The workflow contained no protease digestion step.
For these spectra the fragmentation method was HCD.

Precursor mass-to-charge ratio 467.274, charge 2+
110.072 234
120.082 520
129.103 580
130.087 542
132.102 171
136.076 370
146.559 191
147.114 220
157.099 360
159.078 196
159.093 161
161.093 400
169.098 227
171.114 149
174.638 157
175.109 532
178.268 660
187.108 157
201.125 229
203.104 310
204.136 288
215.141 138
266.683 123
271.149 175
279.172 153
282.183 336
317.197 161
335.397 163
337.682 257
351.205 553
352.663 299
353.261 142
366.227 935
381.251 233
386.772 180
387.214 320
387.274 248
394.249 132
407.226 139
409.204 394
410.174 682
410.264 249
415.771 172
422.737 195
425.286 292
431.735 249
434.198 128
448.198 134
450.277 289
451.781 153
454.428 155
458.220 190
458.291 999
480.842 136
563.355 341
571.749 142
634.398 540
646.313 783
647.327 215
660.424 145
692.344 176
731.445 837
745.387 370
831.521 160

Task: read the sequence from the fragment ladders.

At charge 2+, a precursor m/z of 467.274 gives a neutral mass of 932.533 Da.

y series, C-terminal end first, starting from the mass of water plus a proton (19.018):
y1 147.114: +128.096 = K
y2 204.136: +57.022 = G
y3 351.205: +147.069 = F
y4 450.277: +99.072 = V
y5 563.355: +113.078 = L/I
y6 634.398: +71.043 = A
y7 731.445: +97.047 = P
Subtracting the last y ion from MH+: 202.10 = possibly A + M, or C + V, or T + T (order not shown)

Combined: [gap 202.10]PALVFGK. These steps give only the mass of each gap. L = Leu or Ile.

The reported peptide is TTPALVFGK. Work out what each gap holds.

202.10 = TT (calculated 202.095)
Total: 932.533 Da calculated, 932.533 Da from the precursor.

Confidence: 0.99
Assigned peaks:
y1	147.114
y2	204.136
y3	351.205
y4	450.277
y5	563.355
y5++	282.183
y6	634.398
y7	731.445
y7++	366.227
b2	203.104
y1-H2O	129.103
y1-NH3	130.087
y2-NH3	187.108
a2	175.109
int(PALV)	381.251
immonium F	120.082